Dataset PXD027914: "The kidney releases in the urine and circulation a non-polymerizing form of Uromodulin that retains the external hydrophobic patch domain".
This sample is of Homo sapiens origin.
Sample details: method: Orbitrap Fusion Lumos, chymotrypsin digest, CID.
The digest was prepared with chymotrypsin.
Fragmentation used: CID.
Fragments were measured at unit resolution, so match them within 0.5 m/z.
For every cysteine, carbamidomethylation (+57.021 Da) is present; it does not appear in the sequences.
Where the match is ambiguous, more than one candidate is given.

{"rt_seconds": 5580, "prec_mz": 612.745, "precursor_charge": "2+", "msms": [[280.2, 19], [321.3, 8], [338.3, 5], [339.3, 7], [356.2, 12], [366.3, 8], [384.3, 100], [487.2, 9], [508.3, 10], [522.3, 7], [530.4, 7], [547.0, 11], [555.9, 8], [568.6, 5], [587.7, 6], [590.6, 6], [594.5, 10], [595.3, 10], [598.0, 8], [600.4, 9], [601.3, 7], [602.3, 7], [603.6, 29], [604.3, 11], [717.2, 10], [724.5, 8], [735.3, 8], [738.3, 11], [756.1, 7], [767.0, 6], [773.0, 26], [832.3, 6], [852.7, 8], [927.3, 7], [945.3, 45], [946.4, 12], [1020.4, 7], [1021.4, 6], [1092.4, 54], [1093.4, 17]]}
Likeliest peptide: GWGGEDDDIFN
Reliability: firm
Theoretical neutral mass: 1223.4731 Da
Share of listed intensity explained: 42%
Bonds covered: 6 of 10
Neutral mass: 1223.475 Da
Order not fixed by the main ion series: G1-E5
What each peak is: [(280.2, "y(2)"), (487.2, "b(5)"), (508.3, "y(4)"), (602.3, "b(6)"), (603.6, "parent-H2O^2"), (717.2, "b(7)"), (738.3, "y(6)"), (832.3, "b(8)"), (927.3, "b(9)-H2O"), (945.3, "b(9)"), (946.4, "b(9) iso1"), (1092.4, "b(10)"), (1093.4, "b(10) iso1")]